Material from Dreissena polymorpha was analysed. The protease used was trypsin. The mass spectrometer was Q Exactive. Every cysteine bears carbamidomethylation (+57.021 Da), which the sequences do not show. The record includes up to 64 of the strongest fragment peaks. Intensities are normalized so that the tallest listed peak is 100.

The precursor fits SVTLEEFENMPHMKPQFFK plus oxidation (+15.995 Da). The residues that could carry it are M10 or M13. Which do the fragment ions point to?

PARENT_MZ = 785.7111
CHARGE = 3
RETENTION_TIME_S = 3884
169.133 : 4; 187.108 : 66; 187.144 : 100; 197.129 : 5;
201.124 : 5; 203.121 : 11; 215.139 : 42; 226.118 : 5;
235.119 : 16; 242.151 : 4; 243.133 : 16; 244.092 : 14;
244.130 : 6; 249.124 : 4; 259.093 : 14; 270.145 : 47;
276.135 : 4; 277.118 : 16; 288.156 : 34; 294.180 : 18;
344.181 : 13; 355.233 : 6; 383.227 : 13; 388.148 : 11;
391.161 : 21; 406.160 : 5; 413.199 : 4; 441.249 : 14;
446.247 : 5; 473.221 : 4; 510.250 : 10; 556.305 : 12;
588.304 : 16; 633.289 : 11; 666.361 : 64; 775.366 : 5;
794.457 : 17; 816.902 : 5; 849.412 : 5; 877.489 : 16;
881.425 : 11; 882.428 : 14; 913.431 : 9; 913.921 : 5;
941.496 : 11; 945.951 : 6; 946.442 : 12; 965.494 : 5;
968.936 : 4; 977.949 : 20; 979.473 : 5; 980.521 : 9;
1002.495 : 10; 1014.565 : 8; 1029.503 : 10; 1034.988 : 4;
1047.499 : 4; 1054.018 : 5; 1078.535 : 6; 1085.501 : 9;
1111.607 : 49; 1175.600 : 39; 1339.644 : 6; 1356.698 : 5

M13 fits y9²⁺ at 588.304, y7 at 941.496 and y9 at 1175.600; the alternative, M10, fails to. Result: site M13, SVTLEEFENMPHM(ox)KPQFFK.

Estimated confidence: near certain, 99%
Fragment matches: b2 187.11 | TL-CO internal 187.14 | TL-H2O internal 197.13 | VT internal 201.12 | TL internal 215.14 | PQ internal 226.12 | PH internal 235.12 | LE internal 243.13 | EN internal 244.09 | EF-CO internal 249.12 | EE internal 259.09 | b3-H2O 270.15 | QF internal 276.14 | EF internal 277.12 | b3 288.16 | y2 294.18 | TLE internal 344.18 | b4-H2O 383.23 | EEF-H2O internal 388.15 | FEN internal 391.16 | EEF internal 406.16 | HM(ox)K internal 413.20 | y3 441.25 | TLEE internal 473.22 | PHM(ox)K internal 510.25 | y9-CH4SO²⁺ 556.31 | y9²⁺ 588.30 | y5 666.36 | y12²⁺ 775.37 | y6 794.46 | y7-CH4SO 877.49 | y14-CH4SO²⁺ 881.43 | y14²⁺ 913.43 | y7 941.50 | y15-CH4SO²⁺ 945.95 | y15-H2O²⁺ 968.94 | y15²⁺ 977.95 | y8 1078.54 | y9-CH4SO 1111.61 | y9 1175.60